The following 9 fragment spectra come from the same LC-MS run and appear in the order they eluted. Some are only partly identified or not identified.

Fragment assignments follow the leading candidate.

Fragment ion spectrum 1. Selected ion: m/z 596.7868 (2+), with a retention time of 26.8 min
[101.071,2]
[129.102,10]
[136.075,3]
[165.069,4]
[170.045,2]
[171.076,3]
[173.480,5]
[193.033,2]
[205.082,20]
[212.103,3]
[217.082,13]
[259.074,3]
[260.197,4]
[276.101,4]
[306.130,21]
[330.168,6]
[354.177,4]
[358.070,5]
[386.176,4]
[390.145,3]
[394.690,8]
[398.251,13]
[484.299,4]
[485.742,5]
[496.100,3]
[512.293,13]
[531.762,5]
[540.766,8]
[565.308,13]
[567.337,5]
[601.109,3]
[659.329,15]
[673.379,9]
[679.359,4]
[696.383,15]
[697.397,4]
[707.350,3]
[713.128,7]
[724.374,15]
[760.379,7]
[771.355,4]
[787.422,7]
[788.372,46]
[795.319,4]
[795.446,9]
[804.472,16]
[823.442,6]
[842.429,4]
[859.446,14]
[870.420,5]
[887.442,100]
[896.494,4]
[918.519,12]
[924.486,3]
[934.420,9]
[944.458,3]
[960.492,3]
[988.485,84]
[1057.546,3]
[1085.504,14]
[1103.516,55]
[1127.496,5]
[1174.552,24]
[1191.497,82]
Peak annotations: y2 +DA = 205.082 | y3 +T = 306.130 | y7 = 795.319 | b3 +RLQ = 398.251 | b4 +N = 512.293 | b5 +M(+15.99) = 659.329 | b5^2+ = 330.168 | b6 +E = 788.372 | b6^2+ = 394.690 | b7 +V = 887.442 | b8 +T = 988.485 | b9 +D = 1103.516 | b6-CH4SO = 724.374 | b6-NH3^2+ = 386.176 | b7-CH4SO = 823.442 | b7-NH3 = 870.420 | b8-CH4SO = 924.486 | b8-H2O^2+ = 485.742 | b9-H2O = 1085.504 | a4 = 484.299 | a6 = 760.379 | a7 = 859.446 | a8 = 960.492 | int(TD) = 217.082 | int(QNM(+15.99)) = 390.145 | Q immonium = 101.071
Top hit: RLQNM(+15.99)EVTDA - very high, 99%
Molecular formula: C47H81N15O19S | Error: +3.1 ppm | Organism: Homo sapiens | Order not fixed by the main ion series: R1-Q3

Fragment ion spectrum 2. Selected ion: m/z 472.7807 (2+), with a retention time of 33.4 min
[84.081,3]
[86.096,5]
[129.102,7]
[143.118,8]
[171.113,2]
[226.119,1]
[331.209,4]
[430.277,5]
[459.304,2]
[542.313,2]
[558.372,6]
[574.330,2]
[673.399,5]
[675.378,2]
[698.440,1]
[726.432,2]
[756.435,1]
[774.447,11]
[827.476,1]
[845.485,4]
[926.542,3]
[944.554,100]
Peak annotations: y3 +GRV = 331.209 | y4 +V = 430.277 | y5 +K = 558.372 | y6 +D = 673.399 | y7 +T = 774.447 | b2 +GL = 171.113 | b8 = 827.476 | y7-H2O = 756.435 | a2 = 143.118 | parent = 944.554 | K-NH3 immonium = 84.081 | L/I immonium = 86.096
Top hit: GLTDKVGRV - very high, 99%
Molecular formula: C40H73N13O13 | Error: +1.9 ppm | Organism: Homo sapiens | Order not fixed by the main ion series: G1-L2, G7-R8

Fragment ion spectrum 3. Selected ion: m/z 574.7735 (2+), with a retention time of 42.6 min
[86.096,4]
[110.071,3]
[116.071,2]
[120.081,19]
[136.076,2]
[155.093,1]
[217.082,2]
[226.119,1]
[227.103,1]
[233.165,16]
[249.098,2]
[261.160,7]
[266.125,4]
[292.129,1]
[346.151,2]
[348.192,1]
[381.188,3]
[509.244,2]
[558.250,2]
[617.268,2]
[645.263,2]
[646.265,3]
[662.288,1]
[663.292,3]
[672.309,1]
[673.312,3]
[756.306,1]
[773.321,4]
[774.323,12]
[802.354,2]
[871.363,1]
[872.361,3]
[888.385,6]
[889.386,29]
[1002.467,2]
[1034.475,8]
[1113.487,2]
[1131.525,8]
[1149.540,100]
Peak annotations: y1 +P = 116.071 | y3 +HQ = 381.188 | y4 +Q = 509.244 | y5 +Y = 672.309 | y7 +SE = 888.385 | b2 +FL = 261.160 | b3 +S = 348.192 | y2-H2O = 226.119 | y2-NH3 = 227.103 | y7-NH3 = 871.363 | a2 = 233.165 | L/I immonium = 86.096 | H immonium = 110.071 | F immonium = 120.081 | Y immonium = 136.076
Top hit: FLSEYQHQP - very high, 99%
Molecular formula: C53H73N13O16 | Error: +2.3 ppm | Organism: Homo sapiens | Order not fixed by the main ion series: F1-L2, H7-Q8

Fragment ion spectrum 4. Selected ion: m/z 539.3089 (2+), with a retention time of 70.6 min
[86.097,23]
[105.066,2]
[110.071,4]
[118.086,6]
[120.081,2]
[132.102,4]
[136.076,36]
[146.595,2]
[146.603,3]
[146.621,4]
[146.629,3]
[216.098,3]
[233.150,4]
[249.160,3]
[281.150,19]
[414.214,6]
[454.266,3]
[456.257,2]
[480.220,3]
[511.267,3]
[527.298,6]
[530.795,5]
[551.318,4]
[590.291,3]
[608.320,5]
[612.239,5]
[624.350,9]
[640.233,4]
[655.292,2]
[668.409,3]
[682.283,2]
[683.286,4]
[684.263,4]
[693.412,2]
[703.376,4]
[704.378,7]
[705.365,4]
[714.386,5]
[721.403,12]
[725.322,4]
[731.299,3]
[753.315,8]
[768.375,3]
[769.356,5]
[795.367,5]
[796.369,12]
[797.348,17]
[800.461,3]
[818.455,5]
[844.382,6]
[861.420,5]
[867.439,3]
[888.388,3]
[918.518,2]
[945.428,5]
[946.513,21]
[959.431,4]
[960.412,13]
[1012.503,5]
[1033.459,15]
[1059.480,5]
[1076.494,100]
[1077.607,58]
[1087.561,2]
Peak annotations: y1 +L = 132.102 | y4 +PPQ = 454.266 | y5 +P = 551.318 | b3 +YLH = 414.214 | b4 +I = 527.298 | b5 +P = 624.350 | b6 +P = 721.403 | b7 +P = 818.455 | b8 +Q = 946.513 | a2 = 249.160 | a6 = 693.412 | a8 = 918.518 | parent-NH3^2+ = 530.795 | parent = 1077.607 | L/I immonium = 86.097 | H immonium = 110.071 | Y immonium = 136.076
Top hit: YLHIPPPQL - very high, 99%
Molecular formula: C53H80N12O12 | Error: +1.3 ppm | Organism: Homo sapiens | Order not fixed by the main ion series: Y1-H3

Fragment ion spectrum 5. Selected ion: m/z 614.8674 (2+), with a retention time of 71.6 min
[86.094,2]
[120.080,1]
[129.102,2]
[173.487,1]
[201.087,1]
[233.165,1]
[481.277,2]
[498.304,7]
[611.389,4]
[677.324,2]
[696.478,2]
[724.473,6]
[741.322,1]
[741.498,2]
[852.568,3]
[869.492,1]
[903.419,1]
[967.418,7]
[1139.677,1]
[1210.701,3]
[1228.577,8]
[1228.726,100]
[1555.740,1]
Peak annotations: b4 = 498.304 | b5 +L = 611.389 | b6 +L = 724.473 | b7 +K = 852.568 | b10 +GTE = 1139.677 | y2-H2O = 201.087 | b4-NH3 = 481.277 | a6 = 696.478 | parent = 1228.726
Top hit: RILDLLKGTEA - very high, 99%
Molecular formula: C54H97N15O17 | Error: +1.3 ppm | Organism: Homo sapiens | Order not fixed by the main ion series: R1-D4, G8-E10

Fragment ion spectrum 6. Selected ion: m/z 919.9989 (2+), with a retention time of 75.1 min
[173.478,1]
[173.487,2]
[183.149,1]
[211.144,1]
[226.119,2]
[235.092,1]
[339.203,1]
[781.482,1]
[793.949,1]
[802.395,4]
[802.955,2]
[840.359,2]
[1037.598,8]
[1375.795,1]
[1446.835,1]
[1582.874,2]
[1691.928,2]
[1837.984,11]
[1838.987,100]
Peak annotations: y2 +SE = 235.092 | y8 = 802.395 | y15 = 1582.874 | b10 = 1037.598 | b13 +PQI = 1375.795 | b14 +A = 1446.835 | b16^2+ +SA = 802.955 | b17 +S = 1691.928 | b16-H2O^2+ = 793.949 | parent = 1838.987
Top hit: GAQPILSKLEPQIASASE - high, 90%
Molecular formula: C80H135N21O28 | Error: +2.6 ppm | Organism: Homo sapiens | Order not fixed by the main ion series: G1-Q3, P4-E10, P11-I13, S15-A16

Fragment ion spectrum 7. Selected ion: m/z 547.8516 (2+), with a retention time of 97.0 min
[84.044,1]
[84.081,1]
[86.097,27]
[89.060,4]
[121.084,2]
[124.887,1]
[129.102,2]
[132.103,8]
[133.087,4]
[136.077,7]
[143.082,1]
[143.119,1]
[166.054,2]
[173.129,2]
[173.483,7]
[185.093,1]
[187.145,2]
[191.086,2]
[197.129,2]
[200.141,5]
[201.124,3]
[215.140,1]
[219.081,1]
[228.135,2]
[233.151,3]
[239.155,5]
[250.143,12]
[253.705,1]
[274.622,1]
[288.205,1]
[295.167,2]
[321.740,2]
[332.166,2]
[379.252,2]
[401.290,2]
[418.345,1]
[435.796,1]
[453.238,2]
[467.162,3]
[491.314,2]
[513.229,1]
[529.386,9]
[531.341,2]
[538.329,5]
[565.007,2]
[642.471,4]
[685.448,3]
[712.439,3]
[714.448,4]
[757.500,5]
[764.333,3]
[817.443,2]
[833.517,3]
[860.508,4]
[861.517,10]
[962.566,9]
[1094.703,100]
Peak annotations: y1 +L = 132.103 | y2 +R = 288.205 | y3 +I = 401.290 | y4 +K = 529.386 | y5 +I = 642.471 | y5^2+ = 321.740 | y6 +D = 757.500 | y6^2+ = 379.252 | y7^2+ +L = 435.796 | b4 = 453.238 | a1 = 84.044 | a2 = 197.129 | parent = 1094.703 | K-NH3 immonium = 84.081 | L/I immonium = 86.097
Top hit: (-17.03)-QLLDIKIRL - very high, 99%
Molecular formula: C51H91N13O13 | Error: +2.5 ppm | Organism: Homo sapiens | Order not fixed by the main ion series: Q1-L2

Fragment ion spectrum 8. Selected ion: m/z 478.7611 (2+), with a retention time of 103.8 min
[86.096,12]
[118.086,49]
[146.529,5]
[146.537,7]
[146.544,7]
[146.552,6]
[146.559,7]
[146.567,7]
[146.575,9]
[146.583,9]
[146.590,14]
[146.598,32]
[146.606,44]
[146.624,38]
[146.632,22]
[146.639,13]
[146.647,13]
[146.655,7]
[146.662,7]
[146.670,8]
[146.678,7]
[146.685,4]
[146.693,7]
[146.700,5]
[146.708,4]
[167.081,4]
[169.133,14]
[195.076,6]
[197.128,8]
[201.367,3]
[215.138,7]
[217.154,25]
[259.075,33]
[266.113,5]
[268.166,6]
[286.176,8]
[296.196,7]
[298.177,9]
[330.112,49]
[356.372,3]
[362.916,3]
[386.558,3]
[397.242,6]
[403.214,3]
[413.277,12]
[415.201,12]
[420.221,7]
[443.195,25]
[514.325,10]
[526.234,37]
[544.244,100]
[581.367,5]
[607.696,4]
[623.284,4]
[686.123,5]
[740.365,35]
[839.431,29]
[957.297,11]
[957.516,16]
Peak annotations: y1 +V = 118.086 | y2 +V = 217.154 | y4 +PV = 413.277 | y5 +T = 514.325 | b2 +(-17.03)-QM(+15.99) = 259.075 | b3 +A = 330.112 | b4 +L = 443.195 | b5 +T = 544.244 | b7 +PV = 740.365 | b8 +V = 839.431 | b2-CH4SO = 195.076 | b3-CH4SO = 266.113 | b5-H2O = 526.234 | b6-H2O = 623.284 | a4 = 415.201 | int(PV-CO) = 169.133 | int(PV) = 197.128 | int(LT) = 215.138 | int(ALT-H2O) = 268.166 | int(ALT) = 286.176 | int(PVV) = 296.196 | int(TPV) = 298.177 | int(TPVV) = 397.242 | L/I immonium = 86.096
Top hit: (-17.03)-QM(+15.99)ALTPVVV - very high, 99%
Molecular formula: C43H73N9O13S | Error: +2.9 ppm | Organism: Homo sapiens | Order not fixed by the main ion series: Q1-M2, P6-V7

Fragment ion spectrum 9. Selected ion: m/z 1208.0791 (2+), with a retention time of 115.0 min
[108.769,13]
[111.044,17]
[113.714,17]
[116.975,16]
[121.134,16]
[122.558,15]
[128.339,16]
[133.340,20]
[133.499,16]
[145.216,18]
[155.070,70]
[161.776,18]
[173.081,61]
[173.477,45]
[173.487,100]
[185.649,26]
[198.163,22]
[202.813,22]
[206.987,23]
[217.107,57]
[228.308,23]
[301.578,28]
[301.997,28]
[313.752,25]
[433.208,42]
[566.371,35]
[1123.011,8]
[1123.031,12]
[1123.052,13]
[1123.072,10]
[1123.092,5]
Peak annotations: nothing assigned
Top hit: unknown

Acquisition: The sample derives from Homo sapiens. Protease: none. The peptides were measured on Orbitrap Fusion.